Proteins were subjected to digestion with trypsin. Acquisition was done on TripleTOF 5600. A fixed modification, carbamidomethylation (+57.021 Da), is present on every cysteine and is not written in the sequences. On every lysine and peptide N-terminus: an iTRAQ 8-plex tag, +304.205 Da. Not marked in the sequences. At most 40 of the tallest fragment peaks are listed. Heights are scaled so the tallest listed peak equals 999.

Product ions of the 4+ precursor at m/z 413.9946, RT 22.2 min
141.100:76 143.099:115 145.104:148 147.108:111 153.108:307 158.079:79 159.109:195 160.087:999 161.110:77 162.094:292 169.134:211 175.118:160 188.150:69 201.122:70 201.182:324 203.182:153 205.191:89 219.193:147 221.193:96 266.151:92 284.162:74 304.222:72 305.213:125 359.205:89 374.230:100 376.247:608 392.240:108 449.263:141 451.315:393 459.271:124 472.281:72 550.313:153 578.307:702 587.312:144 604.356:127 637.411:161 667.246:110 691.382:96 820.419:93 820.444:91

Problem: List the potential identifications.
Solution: SGEIEPVSVK
Probability: 99%

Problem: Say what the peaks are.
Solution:
* 305.213 = tag ion
* 392.240 = b1
* 449.263 = b2
* 451.315 = y1
* 550.313 = a3
* 578.307 = b3
* 637.411 = y3
* 691.382 = b4
* 820.444 = b5

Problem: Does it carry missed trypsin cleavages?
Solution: None were missed.

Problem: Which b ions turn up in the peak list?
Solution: b1, b2, b3, b4 and b5.

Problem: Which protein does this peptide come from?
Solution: 10 kDa heat shock protein, mitochondrial (Hspe1, Q64433), residues 57 to 66 (not unique: other genes encoding it, 1).

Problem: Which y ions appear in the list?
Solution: y1 and y3.